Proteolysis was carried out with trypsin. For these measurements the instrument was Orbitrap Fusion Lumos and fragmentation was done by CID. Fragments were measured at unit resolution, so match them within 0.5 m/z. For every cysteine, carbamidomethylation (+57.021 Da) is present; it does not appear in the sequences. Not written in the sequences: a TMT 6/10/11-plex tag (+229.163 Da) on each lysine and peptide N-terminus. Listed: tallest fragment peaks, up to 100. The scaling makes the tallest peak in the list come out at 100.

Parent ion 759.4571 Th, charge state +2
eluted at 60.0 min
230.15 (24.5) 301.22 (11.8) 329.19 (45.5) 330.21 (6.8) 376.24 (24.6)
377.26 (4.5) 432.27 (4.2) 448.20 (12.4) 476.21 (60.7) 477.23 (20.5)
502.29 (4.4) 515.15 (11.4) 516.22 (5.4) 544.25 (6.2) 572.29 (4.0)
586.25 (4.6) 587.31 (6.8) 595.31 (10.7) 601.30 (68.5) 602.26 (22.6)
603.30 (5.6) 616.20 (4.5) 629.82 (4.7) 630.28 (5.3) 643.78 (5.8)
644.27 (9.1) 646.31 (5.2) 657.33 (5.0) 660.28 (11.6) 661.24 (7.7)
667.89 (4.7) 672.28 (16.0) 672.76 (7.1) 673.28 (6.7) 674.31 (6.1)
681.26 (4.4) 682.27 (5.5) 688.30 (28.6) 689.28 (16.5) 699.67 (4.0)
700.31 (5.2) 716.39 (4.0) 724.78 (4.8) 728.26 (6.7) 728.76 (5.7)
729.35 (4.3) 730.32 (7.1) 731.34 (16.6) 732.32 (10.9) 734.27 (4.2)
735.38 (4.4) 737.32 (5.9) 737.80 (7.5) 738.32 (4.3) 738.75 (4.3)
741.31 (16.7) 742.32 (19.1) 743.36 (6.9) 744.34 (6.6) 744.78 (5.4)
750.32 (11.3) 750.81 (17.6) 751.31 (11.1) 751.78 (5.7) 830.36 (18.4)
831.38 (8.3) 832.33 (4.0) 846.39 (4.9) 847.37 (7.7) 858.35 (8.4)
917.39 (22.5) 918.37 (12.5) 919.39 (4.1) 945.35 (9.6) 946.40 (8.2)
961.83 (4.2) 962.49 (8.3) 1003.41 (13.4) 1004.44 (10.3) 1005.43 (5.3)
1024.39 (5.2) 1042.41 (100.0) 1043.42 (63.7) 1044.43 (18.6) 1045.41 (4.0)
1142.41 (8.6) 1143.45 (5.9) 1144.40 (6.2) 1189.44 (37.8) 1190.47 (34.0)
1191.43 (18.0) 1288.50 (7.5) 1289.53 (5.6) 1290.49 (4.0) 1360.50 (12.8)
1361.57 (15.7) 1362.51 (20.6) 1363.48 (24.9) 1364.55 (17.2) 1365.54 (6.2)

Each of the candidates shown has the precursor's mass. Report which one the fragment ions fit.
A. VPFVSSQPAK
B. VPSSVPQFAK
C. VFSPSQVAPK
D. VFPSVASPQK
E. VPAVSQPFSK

Pick D, VFPSVASPQK.

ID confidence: 99%
Peak annotations: y1 376.24, y3 601.30, y4 688.30, y6 858.35, y7 945.35, y8 1042.41, y9 1189.44, y9^2+ 595.31, b1 329.19, b2 476.21, b4 660.28, b6 830.36, b7 917.39, b9 1142.41, y5-NH3 742.32, y8-H2O 1024.39, a1 301.22, a2 448.20, a5 731.34, b5-H2O or y5-H2O 741.31, precursor-H2O^2+ 750.32, y1 isotope 377.26, b2 isotope 477.23, y3 isotope 602.26, y4 isotope 689.28, y5-NH3 isotope 743.36, b6 isotope 831.38, b7 isotope 918.37, y8 isotope 1043.42, b9 isotope 1143.45, y9 isotope 1190.47